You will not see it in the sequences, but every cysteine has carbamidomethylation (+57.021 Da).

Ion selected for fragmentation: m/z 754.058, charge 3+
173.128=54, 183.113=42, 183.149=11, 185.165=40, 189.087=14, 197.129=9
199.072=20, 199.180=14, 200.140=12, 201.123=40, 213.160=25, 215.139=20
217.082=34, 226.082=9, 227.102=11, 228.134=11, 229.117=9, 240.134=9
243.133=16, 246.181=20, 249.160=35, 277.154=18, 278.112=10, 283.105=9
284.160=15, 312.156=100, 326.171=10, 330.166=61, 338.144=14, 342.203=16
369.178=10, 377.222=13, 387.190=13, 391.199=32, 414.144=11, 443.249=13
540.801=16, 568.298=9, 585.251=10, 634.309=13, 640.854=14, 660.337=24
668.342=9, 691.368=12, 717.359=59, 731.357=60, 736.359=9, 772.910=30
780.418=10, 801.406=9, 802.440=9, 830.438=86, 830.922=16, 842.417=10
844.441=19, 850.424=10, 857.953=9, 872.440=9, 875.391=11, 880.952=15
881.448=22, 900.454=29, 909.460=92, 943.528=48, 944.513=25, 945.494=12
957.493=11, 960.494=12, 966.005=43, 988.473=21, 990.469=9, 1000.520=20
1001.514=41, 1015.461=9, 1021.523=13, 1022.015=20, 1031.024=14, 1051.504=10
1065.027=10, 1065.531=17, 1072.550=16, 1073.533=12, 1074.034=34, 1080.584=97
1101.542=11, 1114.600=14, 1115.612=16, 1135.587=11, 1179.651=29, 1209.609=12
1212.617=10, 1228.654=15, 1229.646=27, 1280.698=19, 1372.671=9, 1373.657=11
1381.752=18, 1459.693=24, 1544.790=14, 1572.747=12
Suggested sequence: ISELGTDYTTVHLLGGPEMVK
ID confidence: 0.99
PTMs: none
Elemental formula: C100H162N24O33S
Explained intensity: 57%
Bonds covered: 16 of 20
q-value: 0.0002
Protein match: Orotidine 5'-phosphate decarboxylase (pyrF, O67520)
Residues: 79-99
Neutral mass: 2259.152 Da
Peak annotations: 246.181 -> y2, 377.222 -> y3, 660.337 -> y6, 717.359 -> y7, 830.438 -> y8, 943.528 -> y9, 1080.584 -> y10, 540.801 -> y10^2, 1179.651 -> y11, 1280.698 -> y12, 640.854 -> y12^2, 1381.752 -> y13, 772.910 -> y14^2, 880.952 -> y16^2, 909.460 -> y17^2, 966.005 -> y18^2, 1074.034 -> y20^2, 201.123 -> b2, 330.166 -> b3, 443.249 -> b4, 872.440 -> y16-17^2, 900.454 -> y17-18^2, 957.493 -> y18-17^2, 1021.523 -> y19-18^2, 1022.015 -> y19-17^2, 1065.027 -> y20-18^2, 1065.531 -> y20-17^2, 183.113 -> b2-18, 312.156 -> b3-18, 173.128 -> a2, 189.087 -> int SE-28, 199.072 -> int SE-18, 215.139 -> int EL-28, 217.082 -> int SE, 227.102 -> int PE, 228.134 -> int LGG, 243.133 -> int EL, 881.448 -> y16^2 iso1

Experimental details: The biological source of the sample is Aquifex aeolicus. The sample: strain: VF5; material: cells; medium: SME mineral medium with H2/CO2 and thiosulfate; time: late exponential phase; extract: soluble fraction. Proteolytic enzyme: trypsin. These are HCD spectra acquired on Q Exactive.